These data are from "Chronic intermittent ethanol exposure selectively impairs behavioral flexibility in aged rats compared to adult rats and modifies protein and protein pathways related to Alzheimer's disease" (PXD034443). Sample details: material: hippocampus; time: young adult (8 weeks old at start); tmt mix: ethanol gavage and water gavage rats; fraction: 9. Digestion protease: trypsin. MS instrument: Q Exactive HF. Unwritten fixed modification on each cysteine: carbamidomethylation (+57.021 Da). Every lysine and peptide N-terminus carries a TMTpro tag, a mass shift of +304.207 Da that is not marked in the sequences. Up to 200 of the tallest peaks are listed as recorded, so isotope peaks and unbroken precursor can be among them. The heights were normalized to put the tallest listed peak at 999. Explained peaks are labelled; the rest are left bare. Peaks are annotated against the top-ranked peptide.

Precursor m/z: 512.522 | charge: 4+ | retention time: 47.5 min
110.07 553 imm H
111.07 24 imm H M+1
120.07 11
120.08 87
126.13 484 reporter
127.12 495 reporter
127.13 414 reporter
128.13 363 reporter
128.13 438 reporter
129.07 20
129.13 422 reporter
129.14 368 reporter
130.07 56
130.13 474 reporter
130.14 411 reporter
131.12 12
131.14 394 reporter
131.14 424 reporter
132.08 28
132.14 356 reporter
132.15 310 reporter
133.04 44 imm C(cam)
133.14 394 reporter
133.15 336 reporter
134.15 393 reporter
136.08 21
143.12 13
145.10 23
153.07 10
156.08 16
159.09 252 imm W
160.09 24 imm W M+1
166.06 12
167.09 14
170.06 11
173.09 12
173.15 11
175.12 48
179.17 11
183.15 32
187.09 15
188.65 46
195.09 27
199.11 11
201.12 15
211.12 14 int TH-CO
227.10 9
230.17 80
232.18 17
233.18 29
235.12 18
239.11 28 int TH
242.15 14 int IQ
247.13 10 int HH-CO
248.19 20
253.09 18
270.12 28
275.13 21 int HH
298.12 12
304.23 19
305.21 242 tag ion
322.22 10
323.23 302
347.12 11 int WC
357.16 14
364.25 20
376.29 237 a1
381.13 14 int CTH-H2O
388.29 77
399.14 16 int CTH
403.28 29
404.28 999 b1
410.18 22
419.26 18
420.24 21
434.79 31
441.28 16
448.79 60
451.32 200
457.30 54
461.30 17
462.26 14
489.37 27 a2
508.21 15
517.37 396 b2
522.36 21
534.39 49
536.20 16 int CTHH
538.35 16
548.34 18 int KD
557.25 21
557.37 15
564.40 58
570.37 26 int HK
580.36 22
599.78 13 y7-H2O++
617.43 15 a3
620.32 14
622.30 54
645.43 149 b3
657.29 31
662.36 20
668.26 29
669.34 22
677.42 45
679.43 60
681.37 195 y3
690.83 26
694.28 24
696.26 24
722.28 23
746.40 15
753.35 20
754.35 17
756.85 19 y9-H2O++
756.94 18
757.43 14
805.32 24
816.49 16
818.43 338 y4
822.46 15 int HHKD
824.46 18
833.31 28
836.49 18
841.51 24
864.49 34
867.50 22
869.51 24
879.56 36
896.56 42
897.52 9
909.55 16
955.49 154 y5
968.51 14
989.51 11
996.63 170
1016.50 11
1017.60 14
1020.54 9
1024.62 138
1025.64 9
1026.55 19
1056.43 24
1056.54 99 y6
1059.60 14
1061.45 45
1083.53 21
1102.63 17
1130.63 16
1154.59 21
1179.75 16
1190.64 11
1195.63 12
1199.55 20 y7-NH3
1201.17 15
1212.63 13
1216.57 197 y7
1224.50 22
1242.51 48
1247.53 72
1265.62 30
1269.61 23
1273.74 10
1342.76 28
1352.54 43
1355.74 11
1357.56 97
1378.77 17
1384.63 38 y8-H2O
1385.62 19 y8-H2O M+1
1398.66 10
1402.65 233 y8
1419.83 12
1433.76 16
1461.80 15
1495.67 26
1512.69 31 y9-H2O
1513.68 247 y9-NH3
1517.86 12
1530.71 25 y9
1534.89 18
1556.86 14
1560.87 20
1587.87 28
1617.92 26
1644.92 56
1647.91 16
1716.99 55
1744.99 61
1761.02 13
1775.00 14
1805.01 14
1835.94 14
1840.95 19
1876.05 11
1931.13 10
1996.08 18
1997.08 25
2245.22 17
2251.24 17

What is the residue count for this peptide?
11 residues long.

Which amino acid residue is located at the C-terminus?
D, that is, aspartate.

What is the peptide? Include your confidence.
VIQWCTHHKDD, probability 99%